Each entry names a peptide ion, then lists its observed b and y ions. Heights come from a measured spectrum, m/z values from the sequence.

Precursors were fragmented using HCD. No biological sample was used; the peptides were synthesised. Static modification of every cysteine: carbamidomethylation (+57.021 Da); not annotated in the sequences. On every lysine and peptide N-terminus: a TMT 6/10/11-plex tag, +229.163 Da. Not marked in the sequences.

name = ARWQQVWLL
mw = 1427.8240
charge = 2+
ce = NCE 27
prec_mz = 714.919
245.186: 8 (y2), 499.790: 17 (b6^2), 592.830: 67 (b7^2), 649.372: 100 (b8^2),
658.392: 8 (y5), 998.573: 8 (b6)

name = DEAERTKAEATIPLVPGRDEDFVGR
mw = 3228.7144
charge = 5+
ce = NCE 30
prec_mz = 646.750
175.119: 6 (y1), 345.197: 6 (b1), 478.277: 31 (y4), 486.256: 25 (y13^3),
496.940: 19 (b9^3), 520.619: 6 (b10^3), 554.302: 50 (b11^3), 574.278: 69 (y10^2),
591.996: 94 (b12^3), 623.812: 31 (y11^2), 624.327: 25 (y17^3), 662.042: 31 (b14^3),
680.354: 19 (y12^2), 695.065: 12 (b15^3), 728.881: 100 (y13^2), 830.949: 19 (b11^2),
887.491: 12 (b12^2)

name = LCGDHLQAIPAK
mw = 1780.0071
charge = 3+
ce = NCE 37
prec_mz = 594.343
272.686: 6 (y3^2), 343.254: 2 (b1), 376.276: 23 (y1), 406.700: 71 (b5^2),
447.313: 12 (y2), 463.242: 24 (b6^2), 503.285: 1 (b2), 527.271: 58 (b7^2),
544.366: 100 (y3), 560.306: 1 (b3), 562.790: 25 (b8^2), 657.450: 9 (y4),
675.333: 37 (b4), 728.487: 7 (y5), 812.392: 22 (b5), 856.545: 3 (y6),
925.476: 6 (b6), 1053.535: 2 (b7), 1124.572: 2 (b8)

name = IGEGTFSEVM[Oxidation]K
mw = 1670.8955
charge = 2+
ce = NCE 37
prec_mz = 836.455
343.254: 100 (b1), 376.276: 85 (y1), 400.276: 37 (b2), 523.311: 19 (y2),
529.318: 73 (b3), 586.340: 21 (b4), 622.380: 14 (y3), 687.387: 50 (b5),
751.422: 11 (y4), 834.456: 35 (b6), 838.454: 10 (y5), 985.523: 9 (y6),
1050.531: 95 (b8), 1086.570: 5 (y7), 1143.592: 12 (y8), 1149.599: 57 (b9),
1272.634: 4 (y9), 1296.634: 8 (b10), 1329.656: 17 (y10)

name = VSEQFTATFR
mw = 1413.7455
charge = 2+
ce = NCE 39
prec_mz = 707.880
175.119: 100 (y1), 322.187: 17 (y2), 329.239: 82 (b1), 416.271: 30 (b2),
423.235: 11 (y3), 494.272: 15 (y4), 545.313: 55 (b3), 595.320: 14 (y5),
673.372: 93 (b4), 742.388: 16 (y6), 820.440: 42 (b5), 870.447: 32 (y7),
921.488: 35 (b6), 992.525: 25 (b7), 999.489: 15 (y8), 1086.521: 81 (y9),
1093.573: 18 (b8)

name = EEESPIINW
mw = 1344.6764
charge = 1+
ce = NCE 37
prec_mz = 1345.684
205.097: 1 (y1), 319.140: 4 (y2), 359.213: 34 (b1), 488.255: 56 (b2),
617.298: 100 (b3), 642.361: 2 (y5), 704.330: 98 (b4), 801.383: 39 (b5),
914.467: 62 (b6), 1027.551: 15 (b7), 1141.594: 7 (b8)

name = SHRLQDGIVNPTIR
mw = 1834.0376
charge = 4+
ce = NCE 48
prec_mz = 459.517
175.119: 45 (y1), 243.655: 8 (y4^2), 284.506: 2 (b5^3), 288.203: 18 (y2),
305.685: 15 (b3^2), 317.202: 7 (b1), 322.849: 2 (b6^3), 362.227: 9 (b4^2),
389.251: 26 (y3), 426.256: 16 (b5^2), 435.264: 5 (y8^2), 454.261: 10 (b2),
483.770: 100 (b6^2), 486.303: 50 (y4), 512.280: 60 (b7^2), 568.822: 4 (b8^2),
600.346: 9 (y5), 610.362: 3 (b3), 723.446: 2 (b4), 966.532: 5 (b6),
1023.553: 4 (b7)

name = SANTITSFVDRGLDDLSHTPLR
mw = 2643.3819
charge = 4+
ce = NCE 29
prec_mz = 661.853
175.119: 17 (y1), 312.185: 24 (y5^2), 355.701: 16 (y6^2), 385.256: 38 (y3),
388.239: 5 (b2), 412.243: 16 (y7^2), 460.585: 6 (y12^3), 469.756: 18 (y8^2),
486.303: 38 (y4), 502.282: 24 (b3), 603.330: 90 (b4), 609.983: 5 (y16^3),
623.362: 31 (y5), 643.666: 10 (y17^3), 690.373: 4 (y12^2), 710.394: 18 (y6),
711.383: 17 (b11^2), 716.414: 24 (b5), 720.369: 5 (b18^3), 754.052: 12 (b19^3),
797.421: 19 (y14^2), 823.478: 6 (y7), 853.949: 26 (b14^2), 870.955: 12 (y15^2),
911.463: 76 (b15^2), 914.471: 40 (y16^2), 938.505: 9 (y8), 964.995: 100 (y17^2),
968.005: 17 (b16^2), 1011.521: 37 (b17^2), 1021.537: 8 (y18^2), 1265.657: 5 (b10)

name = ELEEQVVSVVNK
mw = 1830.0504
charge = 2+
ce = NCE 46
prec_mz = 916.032
359.213: 100 (b1), 376.276: 21 (y1), 472.297: 41 (b2), 490.319: 21 (y2),
589.387: 11 (y3), 601.339: 55 (b3), 688.456: 3 (y4), 730.382: 50 (b4),
775.488: 5 (y5), 858.441: 52 (b5), 874.556: 3 (y6), 957.509: 14 (b6),
1056.578: 5 (b7), 1143.609: 2 (b8)

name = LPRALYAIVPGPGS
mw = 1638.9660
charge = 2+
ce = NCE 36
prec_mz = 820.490
260.124: 4 (y3), 317.146: 2 (y4), 343.254: 14 (b1), 414.198: 9 (y5),
507.819: 25 (b7^2), 513.267: 100 (y6), 564.361: 33 (b8^2), 596.408: 2 (b3),
626.351: 5 (y7), 943.593: 6 (b6), 1014.630: 45 (b7), 1127.714: 78 (b8),
1297.726: 11 (y13)

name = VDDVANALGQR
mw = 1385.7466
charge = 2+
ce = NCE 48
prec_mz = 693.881
175.119: 52 (y1), 303.178: 5 (y2), 329.239: 16 (b1), 360.199: 11 (y3),
444.266: 29 (b2), 473.283: 7 (y4), 544.320: 7 (y5), 559.292: 100 (b3),
658.361: 42 (b4), 729.398: 37 (b5), 828.469: 21 (y8), 843.441: 25 (b6),
914.478: 7 (b7), 943.496: 8 (y9), 1058.522: 3 (y10)